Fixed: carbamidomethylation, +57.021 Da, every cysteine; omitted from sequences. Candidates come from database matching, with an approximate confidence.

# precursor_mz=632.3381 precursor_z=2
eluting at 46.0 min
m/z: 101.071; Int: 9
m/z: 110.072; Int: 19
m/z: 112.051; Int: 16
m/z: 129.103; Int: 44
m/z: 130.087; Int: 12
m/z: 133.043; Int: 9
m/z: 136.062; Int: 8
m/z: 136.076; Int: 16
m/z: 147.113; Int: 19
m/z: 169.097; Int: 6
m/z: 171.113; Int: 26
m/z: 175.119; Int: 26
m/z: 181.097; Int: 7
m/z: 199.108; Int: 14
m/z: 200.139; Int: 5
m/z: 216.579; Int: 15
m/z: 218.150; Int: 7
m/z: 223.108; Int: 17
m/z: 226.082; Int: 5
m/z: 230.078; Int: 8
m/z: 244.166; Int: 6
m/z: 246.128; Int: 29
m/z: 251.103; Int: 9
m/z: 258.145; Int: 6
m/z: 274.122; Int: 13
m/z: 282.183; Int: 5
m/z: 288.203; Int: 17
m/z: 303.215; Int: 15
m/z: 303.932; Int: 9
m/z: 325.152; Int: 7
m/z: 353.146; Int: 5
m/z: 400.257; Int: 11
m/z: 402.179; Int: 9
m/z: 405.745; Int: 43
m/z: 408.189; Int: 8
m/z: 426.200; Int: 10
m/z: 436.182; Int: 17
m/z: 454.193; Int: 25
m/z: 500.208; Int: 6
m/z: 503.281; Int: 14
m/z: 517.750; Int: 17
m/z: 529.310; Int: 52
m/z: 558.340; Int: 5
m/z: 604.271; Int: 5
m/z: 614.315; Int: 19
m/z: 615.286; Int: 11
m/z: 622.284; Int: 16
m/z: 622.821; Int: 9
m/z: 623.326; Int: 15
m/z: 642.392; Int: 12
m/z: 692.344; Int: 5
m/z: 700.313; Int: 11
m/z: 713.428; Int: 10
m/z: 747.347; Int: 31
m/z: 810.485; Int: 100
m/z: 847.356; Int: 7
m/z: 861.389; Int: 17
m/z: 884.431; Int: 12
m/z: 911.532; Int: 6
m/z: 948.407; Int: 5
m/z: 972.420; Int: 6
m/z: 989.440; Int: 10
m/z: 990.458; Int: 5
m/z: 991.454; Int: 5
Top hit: (pyro)-QGSPTPALPEKR
Reliability: confident, 98%
Modified residues: cyclisation to pyroglutamate on the N-terminus
Theoretical neutral mass: 1262.6619 Da
Error: -0.2 ppm
Intensity explained: 39%
Bond coverage: 7 of 11
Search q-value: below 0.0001
Source protein: Tensin-1 (Tns1, E9Q0S6)
Protein positions: 1533-1544
Residues whose order the peaks leave open: Q1-P4, P9-E10
Peak assignments:
imm(Q)	101.071
y1+	175.119
int(PAL)	282.183
y2+	303.215
a4+	325.152
b4+	353.146
y7++	405.745
a5+	426.200
b5-H2O+	436.182
b5+	454.193
y4+	529.310
b7-H2O+	604.271
b7+	622.284
y5+	642.392
y6+	713.428
y7+	810.485
y8+	911.532

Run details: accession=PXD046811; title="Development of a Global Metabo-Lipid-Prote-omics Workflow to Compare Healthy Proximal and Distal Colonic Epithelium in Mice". Organism: Mus musculus. Conditions of this sample: genotype: wild type; health: healthy. enzyme=trypsin. Note that the data were acquired on Q Exactive HF-X with HCD fragmentation.